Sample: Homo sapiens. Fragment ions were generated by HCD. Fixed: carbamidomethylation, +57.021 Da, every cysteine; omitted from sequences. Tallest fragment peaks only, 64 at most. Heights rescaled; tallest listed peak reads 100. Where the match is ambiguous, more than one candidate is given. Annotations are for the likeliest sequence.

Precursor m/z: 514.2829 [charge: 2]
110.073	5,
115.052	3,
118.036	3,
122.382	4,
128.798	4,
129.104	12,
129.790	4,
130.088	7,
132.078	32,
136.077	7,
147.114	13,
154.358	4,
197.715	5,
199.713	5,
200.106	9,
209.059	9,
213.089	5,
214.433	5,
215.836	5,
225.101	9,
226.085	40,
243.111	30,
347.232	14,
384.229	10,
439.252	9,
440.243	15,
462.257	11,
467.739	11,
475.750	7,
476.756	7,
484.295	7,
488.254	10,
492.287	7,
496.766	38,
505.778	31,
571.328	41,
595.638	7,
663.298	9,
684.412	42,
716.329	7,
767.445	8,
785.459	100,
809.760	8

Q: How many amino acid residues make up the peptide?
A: A total of 9 residues.

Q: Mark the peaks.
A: H immonium at 110.073; y1-H2O at 129.104; y1-NH3 at 130.088; y1 at 147.114; b2-H2O at 225.101; b2-NH3 at 226.085; b2 at 243.111; y3 at 347.232; y7-H2O²⁺ at 384.229; y4 at 484.295; prec-NH3²⁺ at 505.778; y5 at 571.328; y6 at 684.412; y7-H2O at 767.445; y7 at 785.459

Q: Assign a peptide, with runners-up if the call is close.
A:
1) NQTLSHSLK 99%

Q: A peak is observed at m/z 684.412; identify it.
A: m/z 684.412 represents y6, namely the last 6 residues (LSHSLK), charge 1+.

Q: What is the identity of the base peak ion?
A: The ion observed at m/z 785.459 is y7. It represents the last 7 residues (TLSHSLK), charge 1+.

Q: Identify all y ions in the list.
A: y1, y3, y4, y5, y6 and y7.

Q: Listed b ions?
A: b2.